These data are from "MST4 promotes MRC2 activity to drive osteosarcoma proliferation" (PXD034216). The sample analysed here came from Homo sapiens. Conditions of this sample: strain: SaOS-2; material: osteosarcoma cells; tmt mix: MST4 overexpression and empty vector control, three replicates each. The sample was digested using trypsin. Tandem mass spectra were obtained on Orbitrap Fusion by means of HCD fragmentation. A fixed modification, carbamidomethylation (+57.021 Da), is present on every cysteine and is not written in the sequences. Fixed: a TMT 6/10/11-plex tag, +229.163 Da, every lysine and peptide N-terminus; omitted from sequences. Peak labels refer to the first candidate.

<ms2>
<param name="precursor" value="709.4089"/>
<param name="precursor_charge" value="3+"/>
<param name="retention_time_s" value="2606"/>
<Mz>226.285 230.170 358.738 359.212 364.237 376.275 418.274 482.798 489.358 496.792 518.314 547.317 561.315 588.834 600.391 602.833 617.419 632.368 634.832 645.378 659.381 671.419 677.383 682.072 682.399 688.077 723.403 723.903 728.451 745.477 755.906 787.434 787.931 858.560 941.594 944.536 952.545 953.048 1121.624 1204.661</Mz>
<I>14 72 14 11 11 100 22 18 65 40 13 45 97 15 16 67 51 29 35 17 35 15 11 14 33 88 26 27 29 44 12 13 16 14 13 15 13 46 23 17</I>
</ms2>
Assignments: 376.28: y1 +K | 489.36: y2 +I | 617.42: y3 +Q | 745.48: y4 +Q | 858.56: y5 +I | 359.21: b1 +E | 358.74: b2++ +K | 496.79: b4++ +FE | 1121.62: b5 +E | 561.32: b5++ | 634.83: b6++ +M[+15.9949] | 600.39: y3-NH3 | 728.45: y4-NH3 | 941.59: y6-CH4SO | 1204.66: b6-CH4SO | 688.08: parent-CH4SO+++ | 230.17: cleaved tag
Interpretation: EKFEEM[+15.9949]IQQIK
Confidence: high, 99%
Next best: nothing close
Mods: oxidation on M6
Theoretical neutral mass: 2125.2062 Da
Matched intensity: 58%
From protein: T-complex protein 1 subunit epsilon (CCT5, P48643)
Measured neutral mass: 2125.205 Da
Order taken from the database: F3-E4